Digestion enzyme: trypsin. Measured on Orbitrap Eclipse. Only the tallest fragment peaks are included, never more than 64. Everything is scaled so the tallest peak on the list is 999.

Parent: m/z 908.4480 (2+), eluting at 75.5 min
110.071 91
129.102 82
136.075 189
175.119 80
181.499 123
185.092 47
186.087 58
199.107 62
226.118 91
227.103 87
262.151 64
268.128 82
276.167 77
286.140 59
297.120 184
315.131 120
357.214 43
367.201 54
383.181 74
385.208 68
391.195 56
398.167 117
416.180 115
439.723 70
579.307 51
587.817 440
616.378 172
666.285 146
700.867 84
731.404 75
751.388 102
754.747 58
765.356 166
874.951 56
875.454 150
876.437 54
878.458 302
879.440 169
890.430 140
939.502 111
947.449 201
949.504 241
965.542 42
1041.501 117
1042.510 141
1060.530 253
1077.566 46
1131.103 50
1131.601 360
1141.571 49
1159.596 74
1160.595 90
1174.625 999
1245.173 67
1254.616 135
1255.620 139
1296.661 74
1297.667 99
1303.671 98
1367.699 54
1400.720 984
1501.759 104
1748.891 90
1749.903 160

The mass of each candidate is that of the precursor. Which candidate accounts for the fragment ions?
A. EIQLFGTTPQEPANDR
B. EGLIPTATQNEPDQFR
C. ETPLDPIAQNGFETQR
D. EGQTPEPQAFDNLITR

Which one? D, EGQTPEPQAFDNLITR. The matched b and y ions number 1 for A, 1 for B, 1 for C and 15 for D.

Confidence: very strong, 99%
Ion assignments:
m/z 175.12: y1
m/z 186.09: internal-GQ
m/z 199.11: internal-TP
m/z 226.12: internal-PQ
m/z 227.10: internal-PE
m/z 276.17: y2
m/z 297.12: b3-H2O
m/z 315.13: b3
m/z 398.17: b4-H2O
m/z 416.18: b4
m/z 579.31: y10-NH3^2
m/z 587.82: y10^2
m/z 616.38: y5
m/z 700.87: y12^2
m/z 731.40: y6
m/z 751.39: y13^2
m/z 949.50: y8
m/z 1060.53: y9-NH3
m/z 1077.57: y9
m/z 1174.63: y10
m/z 1303.67: y11
m/z 1400.72: y12
m/z 1501.76: y13
Likely co-fragmented peptide: HSSPQEVLYVGGIPSTVKPQQVHVLGPTVSDESR [z=4] - y2 262.15, y3 391.20, b6 666.29, b7 765.36, y9 947.45, b9 1041.50, y11 1159.60, b12 1254.62, y12 1296.66, b13 1367.70, y16 1748.89